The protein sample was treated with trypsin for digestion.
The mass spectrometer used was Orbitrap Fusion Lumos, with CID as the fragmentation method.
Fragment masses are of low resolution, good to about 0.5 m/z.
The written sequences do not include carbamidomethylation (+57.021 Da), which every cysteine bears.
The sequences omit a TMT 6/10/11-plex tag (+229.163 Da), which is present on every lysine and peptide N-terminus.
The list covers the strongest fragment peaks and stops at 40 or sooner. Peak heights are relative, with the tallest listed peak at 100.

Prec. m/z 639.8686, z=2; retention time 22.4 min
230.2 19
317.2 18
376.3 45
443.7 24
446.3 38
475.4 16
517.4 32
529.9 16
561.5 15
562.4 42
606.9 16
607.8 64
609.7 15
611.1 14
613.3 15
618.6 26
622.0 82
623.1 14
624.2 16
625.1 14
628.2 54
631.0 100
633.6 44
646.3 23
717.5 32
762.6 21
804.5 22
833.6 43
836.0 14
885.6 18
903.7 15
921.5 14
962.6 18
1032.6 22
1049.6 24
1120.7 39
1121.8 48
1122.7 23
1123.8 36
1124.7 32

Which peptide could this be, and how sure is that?
SEAEASVK
Estimated confidence: high, 99%
Other possibilities: none

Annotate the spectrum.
[(317.2, "b1"), (376.3, "y1"), (446.3, "b2"), (475.4, "y2"), (517.4, "b3"), (562.4, "y3"), (631.0, "precursor-H2O^2"), (633.6, "y4"), (646.3, "b4"), (717.5, "b5"), (762.6, "y5"), (804.5, "b6"), (833.6, "y6"), (885.6, "b7-H2O"), (903.7, "b7"), (962.6, "y7")]

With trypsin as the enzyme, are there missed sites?
There are none.

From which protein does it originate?
A-kinase anchor protein 9 (AKAP9, Q99996), residues 1773 to 1780.

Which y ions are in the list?
y1, y2, y3, y4, y5, y6 and y7.

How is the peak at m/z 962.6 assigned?
The signal at m/z 962.6 corresponds to y7, namely the last 7 residues (EAEASVK), charge 1+.